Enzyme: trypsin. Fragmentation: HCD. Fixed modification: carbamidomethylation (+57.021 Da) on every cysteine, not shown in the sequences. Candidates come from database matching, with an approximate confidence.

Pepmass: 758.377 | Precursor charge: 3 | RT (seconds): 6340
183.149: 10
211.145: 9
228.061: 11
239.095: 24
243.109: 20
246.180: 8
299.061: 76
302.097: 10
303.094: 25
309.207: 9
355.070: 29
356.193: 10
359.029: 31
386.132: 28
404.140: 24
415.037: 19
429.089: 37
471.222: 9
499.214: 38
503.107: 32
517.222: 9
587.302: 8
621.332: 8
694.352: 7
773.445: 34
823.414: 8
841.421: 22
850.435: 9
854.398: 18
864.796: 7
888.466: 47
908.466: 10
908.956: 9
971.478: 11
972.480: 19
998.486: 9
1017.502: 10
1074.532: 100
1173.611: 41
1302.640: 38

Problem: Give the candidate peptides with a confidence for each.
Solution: (+43.01)-SDGTLINQVEVGEDGEDLLVK (0.99)

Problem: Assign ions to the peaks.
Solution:
- b2-H2O, 228.061
- int. NQ, 243.109
- y2, 246.180
- int. GED, 302.097
- b3, 303.094
- int. INQ, 356.193
- b4-H2O, 386.132
- b4, 404.140
- int. NQVE, 471.222
- b5-H2O, 499.214
- b5, 517.222
- y11++, 587.302
- y7, 773.445
- b8-H2O, 854.398
- y8, 888.466
- b9, 971.478
- y9, 1017.502
- y10, 1074.532
- y11, 1173.611
- y12, 1302.640

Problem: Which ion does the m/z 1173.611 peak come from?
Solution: Identity of m/z 1173.611: y11 - the last 11 residues (VGEDGEDLLVK), charge 1+.

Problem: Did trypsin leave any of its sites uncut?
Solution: Missed cleavages: none.

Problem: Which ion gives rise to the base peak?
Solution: It is y10 at m/z 1074.532: the last 10 residues (GEDGEDLLVK), charge 1+.